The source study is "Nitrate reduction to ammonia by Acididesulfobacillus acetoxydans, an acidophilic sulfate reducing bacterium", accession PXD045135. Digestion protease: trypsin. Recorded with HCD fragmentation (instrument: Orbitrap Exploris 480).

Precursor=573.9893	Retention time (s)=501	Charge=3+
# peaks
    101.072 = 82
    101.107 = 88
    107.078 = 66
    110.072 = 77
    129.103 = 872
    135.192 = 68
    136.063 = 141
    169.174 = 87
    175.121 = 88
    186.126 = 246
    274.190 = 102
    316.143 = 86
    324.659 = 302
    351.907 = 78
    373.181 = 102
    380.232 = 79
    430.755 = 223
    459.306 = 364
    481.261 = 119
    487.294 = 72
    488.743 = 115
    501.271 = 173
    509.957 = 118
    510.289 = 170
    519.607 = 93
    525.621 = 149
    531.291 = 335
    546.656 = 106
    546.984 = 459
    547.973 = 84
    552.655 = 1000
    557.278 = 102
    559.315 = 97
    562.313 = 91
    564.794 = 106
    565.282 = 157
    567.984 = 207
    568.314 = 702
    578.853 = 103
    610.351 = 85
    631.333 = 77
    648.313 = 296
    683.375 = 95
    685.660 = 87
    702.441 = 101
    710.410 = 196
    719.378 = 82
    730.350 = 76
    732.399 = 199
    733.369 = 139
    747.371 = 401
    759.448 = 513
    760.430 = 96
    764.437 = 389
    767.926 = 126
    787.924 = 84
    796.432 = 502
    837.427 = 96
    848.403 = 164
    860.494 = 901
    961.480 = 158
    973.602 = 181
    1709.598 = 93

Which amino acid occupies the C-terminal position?
Lysine, written K.

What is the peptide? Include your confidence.
KGDTVM[Oxidation]VITGKDVGRK 99%

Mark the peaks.
y(4)+ = 459.306 | y(6)+ = 702.441 | y(7)+ = 759.448 | y(7)++ = 380.232 | y(8)+ = 860.494 | y(8)++ = 430.755 | y(9)+ = 973.602 | y(9)++ = 487.294 | y(11)++ = 610.351 | y(13)++ = 710.410 | y(14)++ = 767.926 | y(15)++ = 796.432 | y(15)+++ = 531.291 | b(2)+ = 186.126 | b(5)+ = 501.271 | b(6)+ = 648.313 | b(6)++ = 324.659 | b(7)+ = 747.371 | b(9)++ = 481.261 | b(12)++ = 631.333 | y(1)-H2O+ = 129.103 | y(15)-CH4SO++ = 764.437 | y(15)-NH3++ = 787.924 | b(6)-NH3++ = 316.143 | b(7)-CH4SO+ = 683.375 | b(7)-NH3+ = 730.350 | a(1)+ = 101.107 | a(7)+ = 719.378 | precursor-CH4SO+++ = 552.655 | precursor-H2O+++ = 567.984 | precursor-NH3+++ = 568.314